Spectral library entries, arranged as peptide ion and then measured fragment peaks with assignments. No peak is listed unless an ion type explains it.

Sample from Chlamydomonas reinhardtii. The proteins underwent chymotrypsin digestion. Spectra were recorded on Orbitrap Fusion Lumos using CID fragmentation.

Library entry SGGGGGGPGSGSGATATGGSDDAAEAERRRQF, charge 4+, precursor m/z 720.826
mass:969.456 I:1192 id:y18++
mass:943.386 I:735 id:b14
mass:919.435 I:2176 id:y17++ isotope
mass:918.934 I:1506 id:y17++
mass:913.084 I:2492 id:y30+++ isotope
mass:912.748 I:1042 id:y30+++
mass:893.740 I:1638 id:y29+++
mass:883.414 I:4577 id:y16++
mass:874.734 I:4992 id:y28+++
mass:855.727 I:5233 id:y27+++
mass:836.720 I:4860 id:y26+++
mass:833.392 I:6315 id:y15++ isotope
mass:832.890 I:5043 id:y15++
mass:817.713 I:10000 id:y25+++
mass:804.381 I:2355 id:y14++
mass:785.362 I:779 id:y24+++
mass:766.689 I:1718 id:y23+++ isotope
mass:766.356 I:885 id:y23+++
mass:737.345 I:2296 id:y22+++
mass:699.570 I:2108 id:y31++++ 2nd isotope
mass:699.318 I:1691 id:y31++++ isotope
mass:699.068 I:956 id:y31++++
mass:689.333 I:1014 id:y20+++
mass:685.314 I:8720 id:y30++++ 2nd isotope
mass:685.064 I:7417 id:y30++++ isotope
mass:684.813 I:4321 id:y30++++
mass:674.839 I:1070 id:y11++
mass:671.058 I:1428 id:y29++++ 2nd isotope
mass:670.809 I:2820 id:y29++++ isotope
mass:670.558 I:1049 id:y29++++
mass:646.975 I:1428 id:y18+++ isotope
mass:646.641 I:985 id:y18+++
mass:617.326 I:708 id:y10++
mass:589.278 I:1074 id:y16+++
mass:412.158 I:3099 id:b7-H2O
mass:355.136 I:1347 id:b6-H2O
Assignment confidence: 99%

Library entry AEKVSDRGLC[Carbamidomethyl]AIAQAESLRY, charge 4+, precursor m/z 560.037
mass:786.406 I:1801 id:b7
mass:785.904 I:1515 id:b15++
mass:750.885 I:3930 id:b14++ isotope
mass:750.383 I:3284 id:b14++
mass:738.378 I:2357 id:y6
mass:720.367 I:1143 id:y6-H2O
mass:686.360 I:10000 id:b13++
mass:686.027 I:6192 id:b19+++
mass:667.340 I:3178 id:y5
mass:650.837 I:3054 id:b12++
mass:649.329 I:615 id:y5-H2O
mass:596.295 I:1427 id:b17+++
mass:594.297 I:744 id:b11++
mass:567.283 I:2650 id:b16+++
mass:552.301 I:766 id:y10-H2O++
mass:538.298 I:4242 id:y4
mass:524.271 I:4760 id:b15+++
mass:500.592 I:3050 id:b14+++
mass:497.274 I:647 id:b5-H2O
mass:469.240 I:568 id:y8++
mass:457.906 I:1344 id:b13+++
mass:451.266 I:1448 id:y3
mass:433.721 I:747 id:y7++
mass:411.222 I:1041 id:b4-NH3
mass:369.693 I:710 id:y6++
mass:360.686 I:558 id:y6-H2O++
mass:338.182 I:914 id:y2
mass:334.174 I:446 id:y5++
mass:182.081 I:732 id:y1
Assignment confidence: 99%